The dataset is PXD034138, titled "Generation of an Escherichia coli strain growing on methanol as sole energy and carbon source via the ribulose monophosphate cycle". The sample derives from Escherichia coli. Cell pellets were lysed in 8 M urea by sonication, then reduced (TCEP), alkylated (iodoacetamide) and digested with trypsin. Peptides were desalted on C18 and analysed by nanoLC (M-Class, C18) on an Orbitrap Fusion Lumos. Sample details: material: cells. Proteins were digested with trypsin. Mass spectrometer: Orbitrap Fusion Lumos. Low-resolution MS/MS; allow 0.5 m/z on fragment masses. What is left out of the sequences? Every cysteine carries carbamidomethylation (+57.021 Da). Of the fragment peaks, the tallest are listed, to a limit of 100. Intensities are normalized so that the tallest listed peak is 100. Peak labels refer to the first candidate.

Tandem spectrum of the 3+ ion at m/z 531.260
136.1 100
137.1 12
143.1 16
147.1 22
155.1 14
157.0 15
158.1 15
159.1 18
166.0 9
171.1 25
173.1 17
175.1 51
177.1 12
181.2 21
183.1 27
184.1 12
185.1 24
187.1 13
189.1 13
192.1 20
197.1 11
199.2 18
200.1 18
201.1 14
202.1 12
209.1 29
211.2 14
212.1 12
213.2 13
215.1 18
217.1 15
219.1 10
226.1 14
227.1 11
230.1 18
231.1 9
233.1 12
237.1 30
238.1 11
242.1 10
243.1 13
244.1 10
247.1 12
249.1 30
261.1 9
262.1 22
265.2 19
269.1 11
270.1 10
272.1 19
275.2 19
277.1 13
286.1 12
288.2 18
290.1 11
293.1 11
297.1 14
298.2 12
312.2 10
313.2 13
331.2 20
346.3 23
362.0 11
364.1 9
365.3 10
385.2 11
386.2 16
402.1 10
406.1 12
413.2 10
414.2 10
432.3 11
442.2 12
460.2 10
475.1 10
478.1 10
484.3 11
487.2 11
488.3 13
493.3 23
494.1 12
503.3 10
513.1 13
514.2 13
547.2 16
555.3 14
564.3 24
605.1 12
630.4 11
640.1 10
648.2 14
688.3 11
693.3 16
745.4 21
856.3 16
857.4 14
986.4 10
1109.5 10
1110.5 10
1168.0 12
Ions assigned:
mz,ion
136.1,imm Y
564.3,y5+
493.3,y4+ or y8++
346.3,y3+
147.1,y1+
331.2,b3+
275.2,y2+
230.1,b2+
856.3,y7+
693.3,y6+
Proposed sequence: NDTYLEYEAFAKK, probability 0.99
Mods: none | Chemical formula: C73H106N16O24 | Share of listed intensity explained: 18% | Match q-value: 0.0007 | From protein: Nucleoside-specific channel-forming protein Tsx (tsx, P0A928) | Observed mass: 1590.758 Da | Residues whose order the peaks leave open: N1-D2, Y4-E6, A9-F10